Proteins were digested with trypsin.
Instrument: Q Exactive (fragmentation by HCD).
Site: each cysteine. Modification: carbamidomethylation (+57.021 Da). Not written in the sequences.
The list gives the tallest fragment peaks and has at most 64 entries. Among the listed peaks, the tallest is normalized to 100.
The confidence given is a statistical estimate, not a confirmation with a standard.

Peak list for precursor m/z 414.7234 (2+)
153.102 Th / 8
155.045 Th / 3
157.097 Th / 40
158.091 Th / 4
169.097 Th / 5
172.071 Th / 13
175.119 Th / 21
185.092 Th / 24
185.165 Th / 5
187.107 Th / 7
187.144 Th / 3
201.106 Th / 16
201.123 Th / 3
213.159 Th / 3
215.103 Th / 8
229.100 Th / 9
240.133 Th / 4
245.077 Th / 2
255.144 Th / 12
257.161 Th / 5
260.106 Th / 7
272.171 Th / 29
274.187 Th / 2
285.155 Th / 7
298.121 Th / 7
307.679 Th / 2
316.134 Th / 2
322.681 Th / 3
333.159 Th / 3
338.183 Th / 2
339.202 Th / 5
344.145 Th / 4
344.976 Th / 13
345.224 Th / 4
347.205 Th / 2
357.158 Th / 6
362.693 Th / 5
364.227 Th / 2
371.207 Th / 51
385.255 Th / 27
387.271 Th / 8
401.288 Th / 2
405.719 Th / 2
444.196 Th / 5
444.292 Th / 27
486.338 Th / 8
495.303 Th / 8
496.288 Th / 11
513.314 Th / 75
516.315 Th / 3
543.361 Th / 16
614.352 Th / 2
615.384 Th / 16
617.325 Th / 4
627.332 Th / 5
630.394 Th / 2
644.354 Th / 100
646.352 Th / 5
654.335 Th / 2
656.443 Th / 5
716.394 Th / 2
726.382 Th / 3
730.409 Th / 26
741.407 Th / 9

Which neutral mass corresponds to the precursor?
Applying (m/z − 1.00728) × 2 yields 827.432 Da.

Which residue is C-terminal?
Arginine, written R.

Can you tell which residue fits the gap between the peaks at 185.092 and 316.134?
Taking the difference yields 131.042, in agreement with methionine (M), residue mass 131.040.

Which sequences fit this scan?
1. SPMQIPR (prob. 0.99)

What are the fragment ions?
157.10 -> a2 | 158.09 -> y1-NH3 | 175.12 -> y1 | 185.09 -> b2 | 201.11 -> internal-PM-CO | 229.10 -> internal-PM | 255.14 -> y2-NH3 | 257.16 -> y4 2+ | 260.11 -> internal-MQ | 272.17 -> y2 | 298.12 -> b3-H2O | 316.13 -> b3 | 322.68 -> y5 2+ | 339.20 -> internal-QIP | 357.16 -> internal-PMQ | 362.69 -> y6-NH3 2+ | 371.21 -> y6 2+ | 385.26 -> y3 | 405.72 -> prec-H2O 2+ | 495.30 -> y4-H2O | 496.29 -> y4-NH3 | 513.31 -> y4 | 627.33 -> y5-NH3 | 644.35 -> y5 | 741.41 -> y6

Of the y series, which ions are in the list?
y1, y2, y3, y4, y5 and y6.

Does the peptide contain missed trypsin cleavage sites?
No, none.

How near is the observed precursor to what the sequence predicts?
The mass error is -0.1 ppm, as the calculated m/z is 414.7235.